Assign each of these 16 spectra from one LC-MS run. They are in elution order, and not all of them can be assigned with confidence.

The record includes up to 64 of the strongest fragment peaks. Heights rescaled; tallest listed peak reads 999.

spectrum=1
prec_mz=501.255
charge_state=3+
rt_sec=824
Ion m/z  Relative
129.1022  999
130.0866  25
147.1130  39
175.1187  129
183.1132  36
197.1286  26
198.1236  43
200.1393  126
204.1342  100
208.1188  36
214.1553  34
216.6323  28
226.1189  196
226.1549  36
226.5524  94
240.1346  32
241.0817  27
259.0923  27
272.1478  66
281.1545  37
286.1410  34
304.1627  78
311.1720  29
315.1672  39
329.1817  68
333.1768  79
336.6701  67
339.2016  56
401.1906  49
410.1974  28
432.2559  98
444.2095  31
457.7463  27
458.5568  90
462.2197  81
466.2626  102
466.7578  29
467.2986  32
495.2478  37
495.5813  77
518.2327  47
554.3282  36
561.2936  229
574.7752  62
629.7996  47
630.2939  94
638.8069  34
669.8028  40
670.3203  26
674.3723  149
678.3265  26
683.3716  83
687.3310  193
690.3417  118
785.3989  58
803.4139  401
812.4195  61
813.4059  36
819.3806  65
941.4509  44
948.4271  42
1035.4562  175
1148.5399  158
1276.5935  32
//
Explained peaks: 175.1187 = y1+ +R, 304.1627 = y2+ +E, 432.2559 = y3+ +K, 216.6323 = y3++, 561.2936 = y4+ +E, 281.1545 = y4++, 690.3417 = y5+ +E, 819.3806 = y6+ +E, 410.1974 = y6++, 948.4271 = y7+ +E, 1035.4562 = y8+ +S, 518.2327 = y8++, 1148.5399 = y9+ +L, 574.7752 = y9++, 1276.5935 = y10+ +Q, 638.8069 = y10++, 687.3310 = y11++ +P, 458.5568 = y11+++, 226.1549 = b2+ +KP, 467.2986 = b4+ +QL, 554.3282 = b5+ +S, 683.3716 = b6+ +E, 812.4195 = b7+ +E, 941.4509 = b8+ +E, 208.1188 = y3-NH3++, 272.1478 = y4-H2O++, 336.6701 = y5-H2O++, 401.1906 = y6-H2O++, 629.7996 = y10-H2O++, 630.2939 = y10-NH3++, 678.3265 = y11-H2O++, 462.2197 = b8-H2O++, 495.2478 = parent-H2O+++, 495.5813 = parent-NH3+++, 198.1236 = PQ-CO internal, 226.1189 = PQ internal, 241.0817 = EE-H2O internal, 259.0923 = EE internal, 311.1720 = QLS-H2O internal, 329.1817 = QLS internal, 339.2016 = PQL internal
Candidate: KPQLSEEEEKER (0.99)

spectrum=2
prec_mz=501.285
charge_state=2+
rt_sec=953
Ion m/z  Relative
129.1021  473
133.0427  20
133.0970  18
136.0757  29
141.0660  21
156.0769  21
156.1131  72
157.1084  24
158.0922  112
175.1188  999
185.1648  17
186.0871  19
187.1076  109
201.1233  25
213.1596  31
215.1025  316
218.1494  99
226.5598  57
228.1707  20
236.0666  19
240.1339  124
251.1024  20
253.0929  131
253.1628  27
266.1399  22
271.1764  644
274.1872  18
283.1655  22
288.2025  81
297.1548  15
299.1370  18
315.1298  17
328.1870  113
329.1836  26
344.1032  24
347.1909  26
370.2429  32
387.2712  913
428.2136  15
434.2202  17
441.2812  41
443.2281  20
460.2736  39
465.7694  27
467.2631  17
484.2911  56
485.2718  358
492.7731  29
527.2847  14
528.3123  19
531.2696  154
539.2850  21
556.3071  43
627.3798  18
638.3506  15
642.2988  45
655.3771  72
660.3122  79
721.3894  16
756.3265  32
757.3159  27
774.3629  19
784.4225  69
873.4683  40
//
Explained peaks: 218.1494 = y2+ +AK, 347.1909 = y3+ +E, 460.2736 = y4+ +I, 873.4683 = y8+, 228.1707 = b2+ +KV, 655.3771 = b6+, 328.1870 = b6++, 784.4225 = b7+ +E, 129.1021 = y1-H2O+, 201.1233 = y2-NH3+, 329.1836 = y3-H2O+, 638.3506 = b6-NH3+, 627.3798 = a6+, 492.7731 = parent-NH3++
Candidate: KVGQEIEAK (0.65)

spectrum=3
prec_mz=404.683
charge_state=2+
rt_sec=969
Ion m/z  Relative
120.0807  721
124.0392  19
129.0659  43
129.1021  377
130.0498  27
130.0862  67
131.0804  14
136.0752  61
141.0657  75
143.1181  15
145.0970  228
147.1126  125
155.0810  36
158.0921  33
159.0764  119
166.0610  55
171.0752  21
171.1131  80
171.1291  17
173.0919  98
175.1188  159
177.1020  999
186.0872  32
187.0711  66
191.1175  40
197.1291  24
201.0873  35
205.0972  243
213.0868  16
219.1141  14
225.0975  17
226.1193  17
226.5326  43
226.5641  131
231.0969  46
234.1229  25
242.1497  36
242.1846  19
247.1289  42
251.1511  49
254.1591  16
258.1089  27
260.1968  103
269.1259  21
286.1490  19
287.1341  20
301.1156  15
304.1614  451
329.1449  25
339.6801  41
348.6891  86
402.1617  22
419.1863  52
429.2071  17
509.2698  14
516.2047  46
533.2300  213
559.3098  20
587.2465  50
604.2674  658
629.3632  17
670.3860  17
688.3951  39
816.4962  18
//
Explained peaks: 175.1188 = y1+ +R, 304.1614 = y2+ +E, 419.1863 = y3+ +D, 533.2300 = y4+ +N, 604.2674 = y5+ +A, 205.0972 = b2+ +GF, 158.0921 = y1-NH3+, 286.1490 = y2-H2O+, 287.1341 = y2-NH3+, 402.1617 = y3-NH3+, 516.2047 = y4-NH3+, 587.2465 = y5-NH3+, 177.1020 = a2+, 186.0872 = AN internal, 191.1175 = FA-CO internal, 219.1141 = FA internal, 301.1156 = AND internal, 120.0807 = immonium F
Candidate: GFANDER (0.99)

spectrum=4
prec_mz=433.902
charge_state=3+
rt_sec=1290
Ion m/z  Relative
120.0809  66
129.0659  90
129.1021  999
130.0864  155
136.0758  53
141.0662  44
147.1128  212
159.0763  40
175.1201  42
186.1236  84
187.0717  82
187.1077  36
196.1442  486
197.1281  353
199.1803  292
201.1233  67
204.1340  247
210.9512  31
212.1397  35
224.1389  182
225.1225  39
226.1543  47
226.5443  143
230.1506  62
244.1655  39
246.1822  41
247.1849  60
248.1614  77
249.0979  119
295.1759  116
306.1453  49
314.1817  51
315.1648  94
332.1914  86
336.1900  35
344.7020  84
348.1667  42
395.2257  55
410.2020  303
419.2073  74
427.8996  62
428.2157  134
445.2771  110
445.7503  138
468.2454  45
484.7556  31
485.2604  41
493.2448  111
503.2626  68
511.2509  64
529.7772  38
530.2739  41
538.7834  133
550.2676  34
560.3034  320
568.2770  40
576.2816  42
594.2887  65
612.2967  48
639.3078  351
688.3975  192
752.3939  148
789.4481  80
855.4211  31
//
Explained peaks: none
Candidate: not identified

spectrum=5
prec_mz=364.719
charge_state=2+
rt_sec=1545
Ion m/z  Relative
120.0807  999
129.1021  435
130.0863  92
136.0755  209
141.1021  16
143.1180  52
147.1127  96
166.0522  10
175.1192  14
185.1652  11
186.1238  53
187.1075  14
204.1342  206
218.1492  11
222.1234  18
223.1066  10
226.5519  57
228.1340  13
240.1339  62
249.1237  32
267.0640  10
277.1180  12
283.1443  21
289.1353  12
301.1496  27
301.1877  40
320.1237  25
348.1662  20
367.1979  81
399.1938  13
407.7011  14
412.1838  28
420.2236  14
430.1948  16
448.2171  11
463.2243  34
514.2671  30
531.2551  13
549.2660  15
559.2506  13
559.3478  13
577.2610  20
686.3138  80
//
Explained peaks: 147.1127 = y1+ +K, 204.1342 = y2+ +G, 301.1877 = y3+ +P, 228.1340 = b2+ +LN, 129.1021 = y1-H2O+, 130.0863 = y1-NH3+, 186.1238 = y2-H2O+, 187.1075 = y2-NH3+
Candidate: LNLSPGK (0.90)

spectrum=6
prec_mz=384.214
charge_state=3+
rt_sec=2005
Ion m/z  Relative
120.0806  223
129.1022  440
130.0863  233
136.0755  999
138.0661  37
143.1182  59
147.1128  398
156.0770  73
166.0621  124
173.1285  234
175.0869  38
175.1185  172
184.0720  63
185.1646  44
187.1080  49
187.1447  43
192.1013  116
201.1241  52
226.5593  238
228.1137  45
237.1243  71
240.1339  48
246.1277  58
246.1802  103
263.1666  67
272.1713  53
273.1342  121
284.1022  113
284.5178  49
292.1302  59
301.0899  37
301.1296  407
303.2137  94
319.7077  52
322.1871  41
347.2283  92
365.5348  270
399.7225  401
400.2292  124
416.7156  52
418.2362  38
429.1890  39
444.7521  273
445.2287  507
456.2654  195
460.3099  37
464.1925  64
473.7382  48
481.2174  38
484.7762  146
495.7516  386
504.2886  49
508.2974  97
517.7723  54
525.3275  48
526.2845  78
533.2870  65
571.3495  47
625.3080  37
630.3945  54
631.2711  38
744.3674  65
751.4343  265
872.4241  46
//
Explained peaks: 147.1128 = y1+ +K, 246.1802 = y2+ +V, 347.2283 = y3+ +T, 460.3099 = y4+ +L, 751.4343 = y6+ +YQ, 444.7521 = y7++ +H, 526.2845 = y8++ +Y, 129.1022 = y1-H2O+, 130.0863 = y1-NH3+, 571.3495 = y5-NH3+, 517.7723 = y8-NH3++, 273.1342 = b4-H2O++, 429.1890 = HYQ internal, 464.1925 = YHY internal, 136.0755 = immonium Y
Candidate: VYHYQLTVK (0.99)

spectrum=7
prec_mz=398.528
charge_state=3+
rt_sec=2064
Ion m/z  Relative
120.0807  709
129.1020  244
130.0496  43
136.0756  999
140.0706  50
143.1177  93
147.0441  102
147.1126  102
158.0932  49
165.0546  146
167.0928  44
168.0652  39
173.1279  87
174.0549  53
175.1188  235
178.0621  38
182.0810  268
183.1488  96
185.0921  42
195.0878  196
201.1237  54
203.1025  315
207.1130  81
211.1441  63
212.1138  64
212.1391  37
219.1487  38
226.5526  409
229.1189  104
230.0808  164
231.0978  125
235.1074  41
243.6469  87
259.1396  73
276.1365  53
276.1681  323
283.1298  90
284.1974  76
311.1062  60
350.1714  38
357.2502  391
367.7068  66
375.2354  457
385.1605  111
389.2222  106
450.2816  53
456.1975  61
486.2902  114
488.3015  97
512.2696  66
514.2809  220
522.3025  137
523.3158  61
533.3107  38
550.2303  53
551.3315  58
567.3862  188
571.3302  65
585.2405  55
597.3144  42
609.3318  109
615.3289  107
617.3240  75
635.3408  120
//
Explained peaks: 175.1188 = y1+ +R, 276.1681 = y2+ +T, 375.2354 = y3+ +V, 522.3025 = y4+ +F, 609.3318 = y5+ +S, 195.0878 = b2+ +GH, 385.1605 = b3+ +W(kyn), 456.1975 = b4+ +A, 585.2405 = b5+ +E, 158.0932 = y1-NH3+, 259.1396 = y2-NH3+, 167.0928 = a2+, 120.0807 = immonium F
Candidate: GHW(kyn)AESFVTR (0.90)

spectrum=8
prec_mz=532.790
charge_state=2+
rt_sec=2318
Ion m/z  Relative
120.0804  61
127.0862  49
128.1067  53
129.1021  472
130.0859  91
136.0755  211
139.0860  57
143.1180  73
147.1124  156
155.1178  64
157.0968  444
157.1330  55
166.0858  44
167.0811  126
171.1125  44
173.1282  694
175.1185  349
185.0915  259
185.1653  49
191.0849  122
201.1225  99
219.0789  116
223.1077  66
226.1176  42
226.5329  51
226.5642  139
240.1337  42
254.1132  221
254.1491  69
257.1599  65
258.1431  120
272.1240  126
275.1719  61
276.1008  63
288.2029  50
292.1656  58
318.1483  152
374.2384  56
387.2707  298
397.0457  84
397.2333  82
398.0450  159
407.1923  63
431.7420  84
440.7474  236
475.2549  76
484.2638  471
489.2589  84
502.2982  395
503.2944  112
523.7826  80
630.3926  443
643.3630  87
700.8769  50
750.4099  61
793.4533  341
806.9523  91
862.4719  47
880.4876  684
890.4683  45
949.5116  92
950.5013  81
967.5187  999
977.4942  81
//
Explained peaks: 175.1185 = y1+ +R, 288.2029 = y2+ +I, 387.2707 = y3+ +V, 502.2982 = y4+ +D, 630.3926 = y5+ +K, 793.4533 = y6+ +Y, 397.2333 = y6++, 880.4876 = y7+ +S, 440.7474 = y7++, 967.5187 = y8+ +S, 484.2638 = y8++, 185.0915 = b2+ +PS, 272.1240 = b3+ +S, 890.4683 = b8+, 862.4719 = y7-H2O+, 431.7420 = y7-H2O++, 949.5116 = y8-H2O+, 950.5013 = y8-NH3+, 475.2549 = y8-H2O++, 167.0811 = b2-H2O+, 254.1132 = b3-H2O+, 157.0968 = a2+, 523.7826 = parent-H2O++, 292.1656 = YK internal, 407.1923 = YKD internal, 136.0755 = immonium Y
Candidate: PSSYKDVIR (0.99)

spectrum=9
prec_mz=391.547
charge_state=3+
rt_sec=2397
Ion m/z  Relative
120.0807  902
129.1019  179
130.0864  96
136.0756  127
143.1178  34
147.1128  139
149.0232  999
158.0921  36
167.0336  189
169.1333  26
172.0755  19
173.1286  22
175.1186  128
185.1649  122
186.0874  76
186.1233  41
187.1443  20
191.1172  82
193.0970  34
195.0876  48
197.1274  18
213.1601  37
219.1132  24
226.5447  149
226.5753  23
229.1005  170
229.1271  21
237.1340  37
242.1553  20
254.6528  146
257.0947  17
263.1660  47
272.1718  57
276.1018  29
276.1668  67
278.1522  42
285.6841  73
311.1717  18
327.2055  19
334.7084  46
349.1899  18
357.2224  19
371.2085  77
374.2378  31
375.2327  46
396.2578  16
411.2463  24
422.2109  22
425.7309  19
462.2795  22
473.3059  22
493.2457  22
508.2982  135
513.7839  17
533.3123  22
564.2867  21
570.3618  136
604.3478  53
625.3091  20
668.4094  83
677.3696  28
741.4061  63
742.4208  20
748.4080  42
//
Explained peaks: 147.1128 = y1+ +K, 278.1522 = y2+ +M, 349.1899 = y3+ +A, 462.2795 = y4+ +L, 533.3123 = y5+ +A, 604.3478 = y6+ +A, 741.4061 = y7+ +H, 371.2085 = y7++, 219.1132 = b2+ +FA, 129.1019 = y1-H2O+, 130.0864 = y1-NH3+, 191.1172 = a2+, 327.2055 = AALA internal, 120.0807 = immonium F
Candidate: FANVHAALAMK (0.99)

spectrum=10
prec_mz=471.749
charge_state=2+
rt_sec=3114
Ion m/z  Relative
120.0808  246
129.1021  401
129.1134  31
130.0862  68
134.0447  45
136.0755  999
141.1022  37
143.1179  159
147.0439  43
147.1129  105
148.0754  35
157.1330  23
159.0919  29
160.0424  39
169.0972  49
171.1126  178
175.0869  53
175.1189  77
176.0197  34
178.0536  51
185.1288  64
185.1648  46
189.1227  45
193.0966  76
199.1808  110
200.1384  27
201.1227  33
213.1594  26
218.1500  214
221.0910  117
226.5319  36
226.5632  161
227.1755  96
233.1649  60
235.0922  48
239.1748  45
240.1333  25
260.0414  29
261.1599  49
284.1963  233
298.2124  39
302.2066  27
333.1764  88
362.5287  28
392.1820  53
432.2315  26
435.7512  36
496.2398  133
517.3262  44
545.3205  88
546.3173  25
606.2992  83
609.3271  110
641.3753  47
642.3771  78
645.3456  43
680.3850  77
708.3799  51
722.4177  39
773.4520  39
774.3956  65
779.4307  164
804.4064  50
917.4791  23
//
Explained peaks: 147.1129 = y1+ +K, 218.1500 = y2+ +A, 333.1764 = y3+ +D, 496.2398 = y4+ +Y, 609.3271 = y5+ +L, 779.4307 = y7+ +GL, 221.0910 = b2+ +YG, 129.1021 = y1-H2O+, 130.0862 = y1-NH3+, 200.1384 = y2-H2O+, 201.1227 = y2-NH3+, 193.0966 = a2+, 284.1963 = GLL internal, 392.1820 = LYD internal, 136.0755 = immonium Y
Candidate: YGLLYDAK (0.99)

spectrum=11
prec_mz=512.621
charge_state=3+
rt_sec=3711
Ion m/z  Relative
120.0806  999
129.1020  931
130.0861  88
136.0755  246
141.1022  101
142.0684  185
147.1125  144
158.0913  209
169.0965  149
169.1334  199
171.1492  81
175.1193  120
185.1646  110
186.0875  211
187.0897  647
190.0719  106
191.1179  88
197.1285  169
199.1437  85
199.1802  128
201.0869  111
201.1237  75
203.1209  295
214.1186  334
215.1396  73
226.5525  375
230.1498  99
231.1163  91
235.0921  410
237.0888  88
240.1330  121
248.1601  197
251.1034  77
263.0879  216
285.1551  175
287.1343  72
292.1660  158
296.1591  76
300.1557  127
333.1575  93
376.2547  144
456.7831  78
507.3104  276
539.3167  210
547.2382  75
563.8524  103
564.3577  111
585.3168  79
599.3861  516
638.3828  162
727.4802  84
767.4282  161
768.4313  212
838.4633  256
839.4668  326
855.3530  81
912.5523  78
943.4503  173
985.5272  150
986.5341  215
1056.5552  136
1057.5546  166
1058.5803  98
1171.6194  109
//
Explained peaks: 147.1125 = y1+ +K, 943.4503 = y8+, 585.3168 = y10++ +LI, 169.0965 = b2+ +AP, 129.1020 = y1-H2O+, 130.0861 = y1-NH3+, 141.1022 = a2+, 120.0806 = immonium F, 136.0755 = immonium Y
Candidate: APVVLIGEKDFYGK (0.70)

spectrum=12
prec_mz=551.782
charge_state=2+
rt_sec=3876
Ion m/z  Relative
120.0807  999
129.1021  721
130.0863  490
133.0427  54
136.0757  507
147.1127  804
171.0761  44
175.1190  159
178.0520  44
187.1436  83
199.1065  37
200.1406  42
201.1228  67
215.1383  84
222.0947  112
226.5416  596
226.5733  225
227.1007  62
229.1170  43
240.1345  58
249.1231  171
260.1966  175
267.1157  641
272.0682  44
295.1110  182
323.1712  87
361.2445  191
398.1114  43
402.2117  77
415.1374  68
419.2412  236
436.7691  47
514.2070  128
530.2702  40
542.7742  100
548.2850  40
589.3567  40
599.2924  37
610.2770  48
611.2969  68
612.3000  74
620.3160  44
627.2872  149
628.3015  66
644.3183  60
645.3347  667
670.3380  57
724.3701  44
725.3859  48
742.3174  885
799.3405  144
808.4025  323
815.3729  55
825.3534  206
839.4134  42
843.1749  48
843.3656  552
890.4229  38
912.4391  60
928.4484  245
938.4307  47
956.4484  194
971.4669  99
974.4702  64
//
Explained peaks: 147.1127 = y1+ +K, 260.1966 = y2+ +L, 361.2445 = y3+ +T, 589.3567 = y5+ +LD, 415.1374 = b3+ +C(pyrocam)RD, 514.2070 = b4+ +V, 627.2872 = b5+ +L, 742.3174 = b6+ +D, 843.3656 = b7+ +T, 956.4484 = b8+ +L, 129.1021 = y1-H2O+, 130.0863 = y1-NH3+, 398.1114 = b3-NH3+, 825.3534 = b7-H2O+, 938.4307 = b8-H2O+, 599.2924 = a5+, 815.3729 = a7+, 928.4484 = a8+, 542.7742 = parent-H2O++
Candidate: C(pyrocam)RDVLDTLK (0.70)

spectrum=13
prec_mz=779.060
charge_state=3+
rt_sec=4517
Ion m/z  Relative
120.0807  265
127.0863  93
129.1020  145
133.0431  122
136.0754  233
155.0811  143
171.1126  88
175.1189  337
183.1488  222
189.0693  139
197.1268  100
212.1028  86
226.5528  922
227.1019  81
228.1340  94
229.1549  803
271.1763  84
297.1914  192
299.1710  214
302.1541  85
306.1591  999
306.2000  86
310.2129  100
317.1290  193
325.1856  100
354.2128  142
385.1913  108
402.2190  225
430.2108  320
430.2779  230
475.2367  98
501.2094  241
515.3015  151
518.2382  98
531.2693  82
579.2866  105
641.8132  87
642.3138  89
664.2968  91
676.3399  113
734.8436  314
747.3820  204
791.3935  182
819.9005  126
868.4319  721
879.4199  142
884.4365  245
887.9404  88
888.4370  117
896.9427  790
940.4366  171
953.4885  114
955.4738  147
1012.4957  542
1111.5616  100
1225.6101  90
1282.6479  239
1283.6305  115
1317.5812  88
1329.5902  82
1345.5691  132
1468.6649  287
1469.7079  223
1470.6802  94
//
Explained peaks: 175.1189 = y1+ +R, 430.2779 = y4+ +AIA, 676.3399 = y6+ +MD, 747.3820 = y7+ +A, 884.4365 = y8+ +H, 955.4738 = y9+ +A, 1012.4957 = y10+ +G, 1111.5616 = y11+ +V, 1225.6101 = y12+ +N, 1282.6479 = y13+ +G, 641.8132 = y13++, 734.8436 = y15++ +GE, 791.3935 = y16++ +I, 819.9005 = y17++ +G, 868.4319 = y18++ +P, 896.9427 = y19++ +G, 953.4885 = y20++ +I, 189.0693 = b2+ +MG, 302.1541 = b3+ +I, 430.2108 = b5+ +GA, 887.9404 = y19-H2O++, 888.4370 = y19-NH3++, 402.2190 = a5+, 212.1028 = GPG internal, 228.1340 = GIG internal, 299.1710 = GIGA internal, 325.1856 = IGPG internal, 642.3138 = y13++ M+1
Candidate: MGIGAIGPGIGEGNVGAHAMDAIAR (0.99)

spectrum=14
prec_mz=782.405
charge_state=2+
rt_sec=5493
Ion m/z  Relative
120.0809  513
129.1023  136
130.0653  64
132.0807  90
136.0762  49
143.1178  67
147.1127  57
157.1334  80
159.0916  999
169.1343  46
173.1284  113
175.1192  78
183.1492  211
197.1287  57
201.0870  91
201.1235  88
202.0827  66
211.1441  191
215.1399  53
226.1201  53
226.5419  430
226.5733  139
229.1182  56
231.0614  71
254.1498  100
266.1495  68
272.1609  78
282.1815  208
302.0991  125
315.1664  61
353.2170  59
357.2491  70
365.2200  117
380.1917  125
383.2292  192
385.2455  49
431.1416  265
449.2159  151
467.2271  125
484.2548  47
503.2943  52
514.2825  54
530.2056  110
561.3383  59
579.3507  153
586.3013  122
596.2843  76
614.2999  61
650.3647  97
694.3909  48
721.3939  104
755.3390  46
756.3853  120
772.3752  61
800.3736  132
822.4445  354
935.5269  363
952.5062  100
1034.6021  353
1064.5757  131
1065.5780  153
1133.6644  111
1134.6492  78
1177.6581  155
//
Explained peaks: 175.1192 = y1+ +R, 503.2943 = y5+, 650.3647 = y6+ +F, 721.3939 = y7+ +A, 822.4445 = y8+ +T, 935.5269 = y9+ +I, 1034.6021 = y10+ +V, 1133.6644 = y11+ +V, 231.0614 = b2+ +DD, 302.0991 = b3+ +A, 431.1416 = b4+ +E, 530.2056 = b5+ +V, 254.1498 = TVA-H2O internal, 272.1609 = TVA internal, 385.2455 = VITA internal, 120.0809 = immonium F
Candidate: DDAEVVITAFGTVAR (0.99)

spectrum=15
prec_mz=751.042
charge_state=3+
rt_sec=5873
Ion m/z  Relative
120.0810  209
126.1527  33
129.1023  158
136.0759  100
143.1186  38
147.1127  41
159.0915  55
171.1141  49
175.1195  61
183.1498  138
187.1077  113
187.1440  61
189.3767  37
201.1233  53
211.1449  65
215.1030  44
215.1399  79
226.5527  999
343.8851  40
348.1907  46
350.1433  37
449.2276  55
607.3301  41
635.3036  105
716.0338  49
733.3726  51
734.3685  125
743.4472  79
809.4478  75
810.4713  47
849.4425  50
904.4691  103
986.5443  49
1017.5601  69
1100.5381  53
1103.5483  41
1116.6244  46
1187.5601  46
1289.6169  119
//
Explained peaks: 147.1127 = y1+ +K, 348.1907 = y4+ +GSG, 635.3036 = y7+ +GET, 734.3685 = y8+ +V, 904.4691 = y10+ +GI, 1017.5601 = y11+ +L, 1116.6244 = y12+ +V, 215.1030 = b2+ +DV, 129.1023 = y1-H2O+, 187.1077 = a2+, 120.0810 = immonium F
Candidate: DVSFDLSQNEVLGIVGETGSGK (0.90)

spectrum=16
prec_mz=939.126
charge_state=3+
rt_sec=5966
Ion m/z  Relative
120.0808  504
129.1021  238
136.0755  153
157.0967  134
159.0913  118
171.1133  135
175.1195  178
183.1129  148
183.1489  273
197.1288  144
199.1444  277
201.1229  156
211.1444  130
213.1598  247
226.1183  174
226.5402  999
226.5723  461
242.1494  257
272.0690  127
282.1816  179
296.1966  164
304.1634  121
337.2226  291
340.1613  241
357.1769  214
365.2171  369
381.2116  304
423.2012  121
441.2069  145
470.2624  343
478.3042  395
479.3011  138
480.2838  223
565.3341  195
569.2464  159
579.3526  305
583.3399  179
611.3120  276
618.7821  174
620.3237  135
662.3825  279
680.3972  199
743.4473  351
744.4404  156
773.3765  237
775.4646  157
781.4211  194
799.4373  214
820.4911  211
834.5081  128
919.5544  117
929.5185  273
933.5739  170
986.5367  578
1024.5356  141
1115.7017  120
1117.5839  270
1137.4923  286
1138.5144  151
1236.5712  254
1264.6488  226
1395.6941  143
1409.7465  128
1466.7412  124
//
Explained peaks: 175.1195 = y1+ +R, 304.1634 = y2+ +E, 743.4473 = y7+, 929.5185 = y8+ +W, 986.5367 = y9+ +G, 1117.5839 = y10+ +M, 1264.6488 = y11+ +F, 1395.6941 = y12+ +M, 1466.7412 = y13+ +A, 1137.4923 = b11+, 569.2464 = b11++, 1236.5712 = b12+ +V, 618.7821 = b12++, 120.0808 = immonium F, 159.0913 = immonium W
Candidate: DTVSKETSSSDVIAMFMGWGGVLIER (0.90)

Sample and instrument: Sample: Fervidobacterium pennivorans DSM 9078. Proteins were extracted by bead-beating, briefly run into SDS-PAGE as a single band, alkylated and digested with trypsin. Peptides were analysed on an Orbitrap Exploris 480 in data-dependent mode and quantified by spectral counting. Experimental condition: strain: DSM 9078; genome: CP003260. The peptides result from digestion with trypsin. Acquired on Orbitrap Exploris 480.